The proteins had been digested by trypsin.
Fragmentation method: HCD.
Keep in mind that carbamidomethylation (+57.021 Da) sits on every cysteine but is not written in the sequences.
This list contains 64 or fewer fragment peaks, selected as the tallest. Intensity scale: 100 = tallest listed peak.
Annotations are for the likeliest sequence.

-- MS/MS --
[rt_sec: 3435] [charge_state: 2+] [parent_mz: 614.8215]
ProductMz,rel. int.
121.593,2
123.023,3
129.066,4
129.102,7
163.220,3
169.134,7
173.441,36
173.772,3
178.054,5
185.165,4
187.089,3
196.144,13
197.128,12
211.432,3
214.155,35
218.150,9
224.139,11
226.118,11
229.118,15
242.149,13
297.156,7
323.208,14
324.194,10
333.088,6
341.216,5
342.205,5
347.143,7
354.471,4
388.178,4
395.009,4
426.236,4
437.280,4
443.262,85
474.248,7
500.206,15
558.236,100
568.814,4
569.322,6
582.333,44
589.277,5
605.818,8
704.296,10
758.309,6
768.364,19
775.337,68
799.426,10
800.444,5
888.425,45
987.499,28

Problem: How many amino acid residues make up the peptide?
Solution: Its length is 11 residues.

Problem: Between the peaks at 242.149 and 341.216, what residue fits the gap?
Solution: Spacing 99.067 -> valine (V), residue mass 99.068.

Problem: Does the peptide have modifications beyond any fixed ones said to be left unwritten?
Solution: No modifications to list.

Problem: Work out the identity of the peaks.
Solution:
  218.15 y2+
  443.26 y4+
  775.34 y7+
  388.18 y7++
  888.43 y8+
  987.50 y9+
  242.15 b2+
  341.22 b3+
  129.10 y1-H2O+
  426.24 y4-NH3+
  758.31 y7-NH3+
  224.14 b2-H2O+
  323.21 b3-H2O+
  324.19 b3-NH3+
  437.28 b4-NH3+
  768.36 b7-H2O+
  214.16 a2+
  605.82 parent-H2O++
  226.12 int(PQ)
  297.16 int(PQA)
  333.09 int(CGD)

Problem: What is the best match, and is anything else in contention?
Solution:
1. QIVICGDPQAK | 99%

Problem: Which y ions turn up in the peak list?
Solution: y2, y4, y7, y8 and y9.